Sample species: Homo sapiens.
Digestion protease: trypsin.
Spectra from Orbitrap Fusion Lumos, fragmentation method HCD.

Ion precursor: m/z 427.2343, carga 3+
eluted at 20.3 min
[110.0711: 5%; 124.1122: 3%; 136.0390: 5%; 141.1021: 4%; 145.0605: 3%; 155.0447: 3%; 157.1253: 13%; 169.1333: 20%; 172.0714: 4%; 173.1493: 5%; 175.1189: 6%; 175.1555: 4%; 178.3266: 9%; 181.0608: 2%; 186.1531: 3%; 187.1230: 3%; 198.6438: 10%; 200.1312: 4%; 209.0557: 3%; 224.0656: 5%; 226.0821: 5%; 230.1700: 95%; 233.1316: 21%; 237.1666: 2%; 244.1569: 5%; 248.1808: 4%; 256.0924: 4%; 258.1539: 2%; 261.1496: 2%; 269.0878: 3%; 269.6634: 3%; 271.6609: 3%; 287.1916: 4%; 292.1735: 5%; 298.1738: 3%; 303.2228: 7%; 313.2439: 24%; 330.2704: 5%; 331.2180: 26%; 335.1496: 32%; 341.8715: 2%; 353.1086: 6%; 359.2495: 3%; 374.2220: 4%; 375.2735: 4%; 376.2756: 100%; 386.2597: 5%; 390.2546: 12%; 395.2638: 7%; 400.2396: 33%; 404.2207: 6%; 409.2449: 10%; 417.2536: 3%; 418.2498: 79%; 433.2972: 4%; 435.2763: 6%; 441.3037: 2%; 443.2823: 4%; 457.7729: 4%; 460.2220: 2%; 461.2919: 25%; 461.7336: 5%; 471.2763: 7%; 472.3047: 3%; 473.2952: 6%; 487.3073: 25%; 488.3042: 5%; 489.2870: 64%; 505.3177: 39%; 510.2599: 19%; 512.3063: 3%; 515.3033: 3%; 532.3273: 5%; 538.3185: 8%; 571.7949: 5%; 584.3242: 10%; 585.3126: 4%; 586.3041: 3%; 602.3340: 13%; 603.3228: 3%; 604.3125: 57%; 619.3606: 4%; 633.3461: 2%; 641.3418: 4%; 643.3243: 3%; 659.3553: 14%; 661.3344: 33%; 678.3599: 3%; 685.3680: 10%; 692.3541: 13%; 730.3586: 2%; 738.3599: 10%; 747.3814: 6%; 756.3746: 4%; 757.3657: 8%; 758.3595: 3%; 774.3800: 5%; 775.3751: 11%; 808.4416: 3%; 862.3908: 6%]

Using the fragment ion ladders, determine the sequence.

The 3+ precursor at m/z 427.2343 corresponds to a neutral mass of 1278.681 Da.

We read the y series from the C-terminus, starting from water plus a proton (19.018):
y1 376.2756: +357.2578 = K(+229.16)
y2 505.3177: +129.0421 = E
y3 619.3606: +114.0429 = N
Whole peptide (MH+) minus the last y ion: 660.33 = an unresolved gap

Here is the b series, read from the N-terminus and starting from a proton (1.007):
b1 331.2180: +330.2107 = T with the terminal +229.16
b2 418.2498: +87.0318 = S
b3 489.2870: +71.0372 = A
b4 604.3125: +115.0255 = D
b5 661.3344: +57.0219 = G
b6 775.3751: +114.0407 = N
How far from the last b ion to MH+ minus water? 486.30 = a gap that may be E + K(+229.16) (this step gives no order)

The matched sequence, [TMT6plex]-TSADGNEK[TMT6plex], has a theoretical mass of 1278.682 Da.

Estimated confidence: 99%
Ions assigned:
376.2756 → y1
505.3177 → y2
619.3606 → y3
331.2180 → b1
418.2498 → b2
489.2870 → b3
604.3125 → b4
661.3344 → b5
775.3751 → b6
359.2495 → y1-NH3
487.3073 → y2-H2O
244.1569 → y2-H2O^2+
602.3340 → y3-NH3
659.3553 → y4-NH3
774.3800 → y5-NH3
400.2396 → b2-H2O
471.2763 → b3-H2O
586.3041 → b4-H2O
643.3243 → b5-H2O
757.3657 → b6-H2O
303.2228 → a1
390.2546 → a2
461.2919 → a3
747.3814 → a6
172.0714 → int. GN
230.1700 → intact tag